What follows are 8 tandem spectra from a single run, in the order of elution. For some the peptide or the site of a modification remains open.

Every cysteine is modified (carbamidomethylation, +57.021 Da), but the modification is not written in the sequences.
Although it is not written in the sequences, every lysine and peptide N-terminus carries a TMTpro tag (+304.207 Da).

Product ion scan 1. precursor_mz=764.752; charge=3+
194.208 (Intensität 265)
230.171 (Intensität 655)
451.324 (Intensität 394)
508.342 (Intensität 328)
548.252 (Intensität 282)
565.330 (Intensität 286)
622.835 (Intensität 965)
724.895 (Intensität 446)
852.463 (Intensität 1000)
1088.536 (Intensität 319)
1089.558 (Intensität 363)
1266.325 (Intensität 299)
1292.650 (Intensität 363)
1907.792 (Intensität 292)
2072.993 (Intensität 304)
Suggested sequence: KTCMDPVPSCGK
Estimated confidence: probable
Modifications: only the fixed ones
Monoisotopic mass: 2291.2258 Da
Peak identities: y1 = 451.324, y2 = 508.342, b4++ = 565.330, b5++ = 622.835, y5 = 852.463

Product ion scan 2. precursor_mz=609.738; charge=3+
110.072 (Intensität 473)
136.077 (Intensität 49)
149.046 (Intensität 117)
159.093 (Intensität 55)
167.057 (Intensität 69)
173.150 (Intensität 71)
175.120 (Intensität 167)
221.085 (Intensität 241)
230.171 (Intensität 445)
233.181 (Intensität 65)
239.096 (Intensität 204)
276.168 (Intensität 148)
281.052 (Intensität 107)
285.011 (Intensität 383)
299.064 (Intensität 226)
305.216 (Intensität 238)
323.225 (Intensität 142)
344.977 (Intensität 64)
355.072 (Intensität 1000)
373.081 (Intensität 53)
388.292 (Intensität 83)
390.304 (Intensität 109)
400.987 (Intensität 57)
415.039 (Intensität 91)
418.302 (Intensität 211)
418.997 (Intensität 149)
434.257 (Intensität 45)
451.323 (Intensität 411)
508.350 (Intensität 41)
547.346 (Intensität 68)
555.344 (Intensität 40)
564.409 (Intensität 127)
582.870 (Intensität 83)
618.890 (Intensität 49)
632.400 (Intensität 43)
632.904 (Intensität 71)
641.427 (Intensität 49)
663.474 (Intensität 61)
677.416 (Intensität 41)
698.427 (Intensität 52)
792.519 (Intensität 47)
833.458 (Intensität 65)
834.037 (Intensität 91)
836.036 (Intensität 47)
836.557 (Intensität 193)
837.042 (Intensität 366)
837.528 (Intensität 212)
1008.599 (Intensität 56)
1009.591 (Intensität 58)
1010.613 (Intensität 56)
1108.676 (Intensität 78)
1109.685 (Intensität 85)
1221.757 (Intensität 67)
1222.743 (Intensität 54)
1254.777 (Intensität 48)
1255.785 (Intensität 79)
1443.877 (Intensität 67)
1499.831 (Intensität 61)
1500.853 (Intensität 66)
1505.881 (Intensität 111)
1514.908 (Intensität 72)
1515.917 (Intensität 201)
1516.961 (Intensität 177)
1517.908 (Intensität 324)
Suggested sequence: IGKQEVIK
Estimated confidence: probable
Modifications: only the fixed ones
Monoisotopic mass: 1826.1811 Da
Peak identities: tag ion = 305.216, a1 = 390.304, b1 = 418.302, y1 = 451.323, y2 = 564.409, b5++ = 582.870, b6++ = 632.400, y3 = 663.474, y4 = 792.519

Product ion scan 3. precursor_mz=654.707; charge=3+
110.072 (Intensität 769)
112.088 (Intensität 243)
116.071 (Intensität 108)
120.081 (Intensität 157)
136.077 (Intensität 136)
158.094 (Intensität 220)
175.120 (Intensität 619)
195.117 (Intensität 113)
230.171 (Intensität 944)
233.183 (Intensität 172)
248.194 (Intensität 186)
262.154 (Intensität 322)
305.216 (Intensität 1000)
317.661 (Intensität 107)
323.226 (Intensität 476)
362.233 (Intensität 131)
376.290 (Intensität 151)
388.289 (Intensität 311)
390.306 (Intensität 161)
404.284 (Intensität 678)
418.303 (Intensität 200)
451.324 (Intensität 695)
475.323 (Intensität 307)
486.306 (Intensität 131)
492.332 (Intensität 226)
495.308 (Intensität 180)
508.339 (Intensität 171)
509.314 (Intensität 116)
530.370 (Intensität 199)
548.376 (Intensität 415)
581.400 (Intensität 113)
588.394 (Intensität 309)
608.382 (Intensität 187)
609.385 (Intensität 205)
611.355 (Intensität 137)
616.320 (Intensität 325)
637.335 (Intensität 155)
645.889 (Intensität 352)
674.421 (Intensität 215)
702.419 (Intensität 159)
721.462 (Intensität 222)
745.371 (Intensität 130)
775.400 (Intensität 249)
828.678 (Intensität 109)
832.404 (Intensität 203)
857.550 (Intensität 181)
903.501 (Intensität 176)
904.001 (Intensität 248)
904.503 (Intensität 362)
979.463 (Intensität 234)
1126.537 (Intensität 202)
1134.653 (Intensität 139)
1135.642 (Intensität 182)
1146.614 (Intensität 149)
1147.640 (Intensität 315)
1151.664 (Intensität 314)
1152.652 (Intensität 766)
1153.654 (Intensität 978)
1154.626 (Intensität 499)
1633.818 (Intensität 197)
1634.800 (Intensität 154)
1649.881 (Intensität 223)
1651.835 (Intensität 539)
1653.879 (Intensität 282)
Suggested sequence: KVFFSEGAQANR
Estimated confidence: probable
Modifications: only the fixed ones
Monoisotopic mass: 1961.0980 Da
Peak identities: immonium R-NH3 = 112.088, immonium F = 120.081, y1-NH3 = 158.094, y1 = 175.120, tag ion = 305.216, b3++ = 492.332, b5++ = 609.385, y6 = 616.320, b7++ = 702.419, y7 = 745.371, y8 = 832.404, y9 = 979.463, y10 = 1126.537

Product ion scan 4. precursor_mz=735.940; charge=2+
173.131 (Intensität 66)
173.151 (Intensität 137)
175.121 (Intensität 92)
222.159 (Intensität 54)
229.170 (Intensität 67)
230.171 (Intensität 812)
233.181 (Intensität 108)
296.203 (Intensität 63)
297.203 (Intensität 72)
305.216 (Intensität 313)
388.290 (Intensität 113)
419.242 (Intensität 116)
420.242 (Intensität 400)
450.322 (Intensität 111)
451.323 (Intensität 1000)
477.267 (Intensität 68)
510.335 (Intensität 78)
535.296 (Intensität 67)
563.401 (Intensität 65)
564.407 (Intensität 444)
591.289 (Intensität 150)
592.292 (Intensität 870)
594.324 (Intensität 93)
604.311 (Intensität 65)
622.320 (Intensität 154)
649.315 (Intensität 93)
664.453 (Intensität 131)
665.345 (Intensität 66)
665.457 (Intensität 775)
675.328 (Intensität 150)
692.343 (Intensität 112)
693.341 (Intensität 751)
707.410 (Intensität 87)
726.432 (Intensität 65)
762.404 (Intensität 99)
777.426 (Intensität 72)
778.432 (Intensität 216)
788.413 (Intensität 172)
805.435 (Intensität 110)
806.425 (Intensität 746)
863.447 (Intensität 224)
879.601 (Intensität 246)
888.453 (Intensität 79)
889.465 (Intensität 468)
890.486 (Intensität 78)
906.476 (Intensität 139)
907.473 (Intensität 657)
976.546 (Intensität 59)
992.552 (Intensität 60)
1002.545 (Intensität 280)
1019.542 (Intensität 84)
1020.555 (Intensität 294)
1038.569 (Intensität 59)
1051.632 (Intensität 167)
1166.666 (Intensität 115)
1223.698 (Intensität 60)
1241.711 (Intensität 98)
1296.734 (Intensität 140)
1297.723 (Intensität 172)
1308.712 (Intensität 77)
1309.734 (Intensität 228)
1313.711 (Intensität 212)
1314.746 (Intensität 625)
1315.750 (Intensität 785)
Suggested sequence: DLDASTLK
Estimated confidence: favoured
Peak identities: tag ion = 305.216, b1 = 420.242, y1 = 451.323, y2 = 564.407, y3 = 665.457, a5 = 778.432, b5-H2O = 788.413, b5 = 806.425, b6-H2O = 889.465, b6 = 907.473, b7-H2O = 1002.545, b7 = 1020.555, y7 = 1051.632

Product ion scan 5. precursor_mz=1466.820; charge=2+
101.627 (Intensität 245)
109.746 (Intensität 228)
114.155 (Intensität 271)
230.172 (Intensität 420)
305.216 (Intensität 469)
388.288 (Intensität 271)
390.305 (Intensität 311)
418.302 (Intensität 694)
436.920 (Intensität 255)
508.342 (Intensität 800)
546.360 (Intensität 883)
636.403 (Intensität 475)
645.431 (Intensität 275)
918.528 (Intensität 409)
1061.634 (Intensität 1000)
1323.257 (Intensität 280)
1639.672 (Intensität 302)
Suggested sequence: LQVASDENYKDPTNLQGK
Estimated confidence: probable
Modifications: only the fixed ones
Monoisotopic mass: 2931.6123 Da
Peak identities: tag ion = 305.216, a1 = 390.305, b1 = 418.302, y2 = 508.342, b2 = 546.360, y3 = 636.403, b3 = 645.431, b6 = 918.528, y7 = 1061.634

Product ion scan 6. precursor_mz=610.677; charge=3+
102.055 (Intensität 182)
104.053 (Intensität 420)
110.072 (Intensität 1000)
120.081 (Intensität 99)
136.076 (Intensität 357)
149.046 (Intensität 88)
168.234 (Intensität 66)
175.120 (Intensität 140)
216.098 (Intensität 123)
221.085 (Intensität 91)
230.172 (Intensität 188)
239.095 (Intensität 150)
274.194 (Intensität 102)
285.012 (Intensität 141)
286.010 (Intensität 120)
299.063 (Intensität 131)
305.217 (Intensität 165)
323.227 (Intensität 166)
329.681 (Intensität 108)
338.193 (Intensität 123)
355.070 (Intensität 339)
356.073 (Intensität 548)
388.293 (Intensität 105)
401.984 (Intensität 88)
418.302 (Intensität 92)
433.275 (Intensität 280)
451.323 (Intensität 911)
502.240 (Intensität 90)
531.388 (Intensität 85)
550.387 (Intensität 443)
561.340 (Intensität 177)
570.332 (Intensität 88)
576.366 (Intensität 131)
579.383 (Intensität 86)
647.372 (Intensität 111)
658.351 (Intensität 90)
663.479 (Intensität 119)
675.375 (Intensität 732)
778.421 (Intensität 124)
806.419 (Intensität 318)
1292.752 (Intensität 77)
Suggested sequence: QQNMMTEIVK
Estimated confidence: secure
Modifications: only the fixed ones
Monoisotopic mass: 1829.0036 Da
Peak identities: immonium E = 102.055, immonium M = 104.053, tag ion = 305.217, b1 = 433.275, y1 = 451.323, y2 = 550.387, b2 = 561.340, a3 = 647.372, b3-NH3 = 658.351, y3 = 663.479, b3 = 675.375, a4 = 778.421, b4 = 806.419

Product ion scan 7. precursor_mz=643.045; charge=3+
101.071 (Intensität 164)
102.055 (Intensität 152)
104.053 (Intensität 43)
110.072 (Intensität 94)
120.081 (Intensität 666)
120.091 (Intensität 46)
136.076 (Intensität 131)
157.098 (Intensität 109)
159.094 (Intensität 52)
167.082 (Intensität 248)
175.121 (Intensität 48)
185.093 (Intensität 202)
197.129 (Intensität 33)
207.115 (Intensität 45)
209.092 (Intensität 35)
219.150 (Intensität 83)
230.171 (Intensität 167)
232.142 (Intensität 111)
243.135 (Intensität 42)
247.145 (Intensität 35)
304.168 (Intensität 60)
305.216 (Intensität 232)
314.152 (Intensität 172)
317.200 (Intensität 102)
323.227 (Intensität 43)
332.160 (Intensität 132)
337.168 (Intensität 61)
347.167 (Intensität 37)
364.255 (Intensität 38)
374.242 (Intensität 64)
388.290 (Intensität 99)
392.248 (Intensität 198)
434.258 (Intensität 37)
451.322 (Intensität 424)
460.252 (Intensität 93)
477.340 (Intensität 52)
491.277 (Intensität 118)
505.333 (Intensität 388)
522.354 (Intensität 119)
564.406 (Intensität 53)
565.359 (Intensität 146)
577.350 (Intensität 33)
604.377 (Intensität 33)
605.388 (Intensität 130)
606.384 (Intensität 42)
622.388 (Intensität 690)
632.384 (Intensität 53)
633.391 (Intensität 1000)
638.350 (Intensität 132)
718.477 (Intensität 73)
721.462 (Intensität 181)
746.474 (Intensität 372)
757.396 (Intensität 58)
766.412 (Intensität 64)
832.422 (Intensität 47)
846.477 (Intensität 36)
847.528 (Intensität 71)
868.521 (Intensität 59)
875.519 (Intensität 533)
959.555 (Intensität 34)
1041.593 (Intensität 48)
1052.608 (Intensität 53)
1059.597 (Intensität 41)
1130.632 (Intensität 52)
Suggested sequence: SLQLEPSFVGNK
Estimated confidence: secure
Modifications: only the fixed ones
Monoisotopic mass: 1926.1072 Da
Peak identities: immonium Q = 101.071, immonium E = 102.055, immonium F = 120.081, int VG = 157.098, int PS-H2O = 167.082, int PS = 185.093, int FV-CO = 219.150, int LE = 243.135, int FV = 247.145, int FVG = 304.168, tag ion = 305.216, int PSF-H2O = 314.152, int PSF = 332.160, a1 = 364.255, b1 = 392.248, y1 = 451.322, a2 = 477.340, b2 = 505.333, y2 = 565.359, y3-H2O = 604.377, y3 = 622.388, b3 = 633.391, a4 = 718.477, y4 = 721.462, b4 = 746.474, a5 = 847.528, y5 = 868.521, b5 = 875.519, b7-H2O = 1041.593, y7 = 1052.608, b7 = 1059.597

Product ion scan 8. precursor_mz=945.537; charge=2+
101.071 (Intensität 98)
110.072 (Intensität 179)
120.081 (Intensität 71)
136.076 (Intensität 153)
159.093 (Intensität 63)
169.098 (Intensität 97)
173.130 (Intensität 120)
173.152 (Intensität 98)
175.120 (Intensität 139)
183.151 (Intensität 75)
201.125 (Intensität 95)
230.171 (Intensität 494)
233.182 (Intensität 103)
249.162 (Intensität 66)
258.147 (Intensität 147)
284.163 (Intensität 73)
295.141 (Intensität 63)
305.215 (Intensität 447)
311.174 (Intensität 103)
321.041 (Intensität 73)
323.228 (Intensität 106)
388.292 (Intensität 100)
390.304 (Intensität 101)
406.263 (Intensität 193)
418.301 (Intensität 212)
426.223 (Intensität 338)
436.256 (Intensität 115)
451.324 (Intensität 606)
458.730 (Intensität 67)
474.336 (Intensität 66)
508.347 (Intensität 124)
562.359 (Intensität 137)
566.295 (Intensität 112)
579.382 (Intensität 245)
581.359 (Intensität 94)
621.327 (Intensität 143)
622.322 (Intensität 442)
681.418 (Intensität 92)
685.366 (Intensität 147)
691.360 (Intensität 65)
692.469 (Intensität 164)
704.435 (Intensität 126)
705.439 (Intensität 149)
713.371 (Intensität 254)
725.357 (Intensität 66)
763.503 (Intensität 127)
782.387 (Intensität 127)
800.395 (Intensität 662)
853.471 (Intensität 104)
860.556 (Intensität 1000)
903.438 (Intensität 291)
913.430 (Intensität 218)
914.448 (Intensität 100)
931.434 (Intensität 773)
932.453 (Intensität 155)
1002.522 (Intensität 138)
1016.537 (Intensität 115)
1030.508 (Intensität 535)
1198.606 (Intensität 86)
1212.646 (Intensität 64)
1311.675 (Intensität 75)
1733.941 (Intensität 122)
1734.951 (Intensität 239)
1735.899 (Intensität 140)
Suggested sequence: TCFSMVPALQK
Estimated confidence: probable
Modifications: only the fixed ones
Monoisotopic mass: 1889.0400 Da
Peak identities: immonium Q = 101.071, immonium F = 120.081, int PA = 169.098, tag ion = 305.215, b1 = 406.263, y1 = 451.324, y2-NH3 = 562.359, b2 = 566.295, y2 = 579.382, a3 = 685.366, y3 = 692.469, b3 = 713.371, y4 = 763.503, b4-H2O = 782.387, b4 = 800.395, y5 = 860.556, a5 = 903.438, b5-H2O = 913.430, b5 = 931.434, b6 = 1030.508, b8 = 1198.606, b9 = 1311.675

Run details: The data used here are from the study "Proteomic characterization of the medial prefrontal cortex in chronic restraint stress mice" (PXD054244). Taxon: Mus musculus. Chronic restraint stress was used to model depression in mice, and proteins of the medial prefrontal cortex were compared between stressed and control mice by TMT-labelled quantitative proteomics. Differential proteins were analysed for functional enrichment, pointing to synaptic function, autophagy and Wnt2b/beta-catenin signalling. Sample details: material: medial prefrontal cortex. Cleavage enzyme: trypsin. Mass spectrometer used: Orbitrap Fusion Lumos.